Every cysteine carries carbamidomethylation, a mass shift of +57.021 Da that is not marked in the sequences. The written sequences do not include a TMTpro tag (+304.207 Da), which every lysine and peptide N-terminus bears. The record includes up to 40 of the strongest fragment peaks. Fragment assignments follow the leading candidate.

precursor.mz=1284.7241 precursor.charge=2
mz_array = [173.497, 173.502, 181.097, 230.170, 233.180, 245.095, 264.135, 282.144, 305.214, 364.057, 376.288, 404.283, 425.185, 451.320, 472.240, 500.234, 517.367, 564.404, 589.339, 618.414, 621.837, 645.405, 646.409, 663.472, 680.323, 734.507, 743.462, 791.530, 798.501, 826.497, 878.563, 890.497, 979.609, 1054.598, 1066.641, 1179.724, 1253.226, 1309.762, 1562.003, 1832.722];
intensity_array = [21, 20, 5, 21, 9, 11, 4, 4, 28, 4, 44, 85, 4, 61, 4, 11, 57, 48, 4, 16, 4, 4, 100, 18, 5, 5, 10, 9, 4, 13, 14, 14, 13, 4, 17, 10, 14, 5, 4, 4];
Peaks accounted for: 451.320 y1 +K, 564.404 y2 +L, 663.472 y3 +V, 734.507 y4 +A, 791.530 y5 +G, 878.563 y6 +S, 979.609 y7 +T, 1066.641 y8 +S, 1179.724 y9 +I, 404.283 b1 +V, 517.367 b2 +L, 646.409 b3 +E, 743.462 b4 +P, 890.497 b5 +M(ox), 826.497 b5-CH4SO, 376.288 a1, 618.414 a3, 245.095 internal PM(ox), 500.234 internal PTTAE, 305.214 cleaved tag
What it could be:
1. VLEPM(ox)PTTAEISTSGAVLK | 99%
Modifications: oxidation on M5
Chemical formula: C101[13C]14H196N22[15N]4O36S
Monoisotopic mass: 2567.4377 Da
Cleavages seen: 14 of 18
Organism: Rattus norvegicus

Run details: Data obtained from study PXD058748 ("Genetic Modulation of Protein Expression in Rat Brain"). The material is from Rattus norvegicus. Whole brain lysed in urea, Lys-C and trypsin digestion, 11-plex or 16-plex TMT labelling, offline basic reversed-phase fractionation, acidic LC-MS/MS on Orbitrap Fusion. Experimental condition: material: whole brain. Proteolytic enzyme: trypsin. Mass spectrometer Orbitrap Fusion, fragmentation HCD.